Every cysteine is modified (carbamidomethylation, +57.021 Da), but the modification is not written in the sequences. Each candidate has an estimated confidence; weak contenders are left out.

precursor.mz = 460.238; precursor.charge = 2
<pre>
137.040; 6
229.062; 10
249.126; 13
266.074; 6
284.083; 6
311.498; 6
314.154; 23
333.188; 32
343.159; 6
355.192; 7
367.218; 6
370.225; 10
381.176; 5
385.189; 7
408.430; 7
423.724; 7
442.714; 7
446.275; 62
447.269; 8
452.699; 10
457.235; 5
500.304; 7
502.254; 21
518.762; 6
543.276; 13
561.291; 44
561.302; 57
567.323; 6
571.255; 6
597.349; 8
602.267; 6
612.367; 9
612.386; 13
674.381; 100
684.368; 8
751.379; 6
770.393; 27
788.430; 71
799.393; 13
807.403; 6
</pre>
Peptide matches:
1. MNIDLTGR (confidence 99%)
Calculated mass: 918.4593 Da
Matched intensity: 49%
Bond coverage: 5 of 7
Protein match: Oxidoreductase, short-chain dehydrogenase/reductase family (BruAb1_0467, Q57ES2)
Location: 1-8
Fragment matches:
<pre>
137.040; 6 = ?
229.062; 10 = b2-NH3
249.126; 13 = ?
266.074; 6 = ?
284.083; 6 = ?
311.498; 6 = ?
314.154; 23 = ?
333.188; 32 = y3
343.159; 6 = ?
355.192; 7 = ?
367.218; 6 = ?
370.225; 10 = ?
381.176; 5 = ?
385.189; 7 = ?
408.430; 7 = ?
423.724; 7 = ?
442.714; 7 = ?
446.275; 62 = y4
447.269; 8 = ?
452.699; 10 = ?
457.235; 5 = ?
500.304; 7 = ?
502.254; 21 = ?
518.762; 6 = ?
543.276; 13 = ?
561.291; 44 = ?
561.302; 57 = y5
567.323; 6 = ?
571.255; 6 = ?
597.349; 8 = ?
602.267; 6 = ?
612.367; 9 = ?
612.386; 13 = ?
674.381; 100 = y6
684.368; 8 = ?
751.379; 6 = ?
770.393; 27 = ?
788.430; 71 = y7
799.393; 13 = ?
807.403; 6 = ?
</pre>

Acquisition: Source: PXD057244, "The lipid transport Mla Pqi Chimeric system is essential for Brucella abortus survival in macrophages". In terms of species, the sample is from Brucella abortus. Experimental condition: material: cell lysate; extract: Strep-tag affinity pull-down of MpcA (MagStrep XT beads). Proteins were subjected to digestion with trypsin. Mass spectrometer used: timsTOF Pro.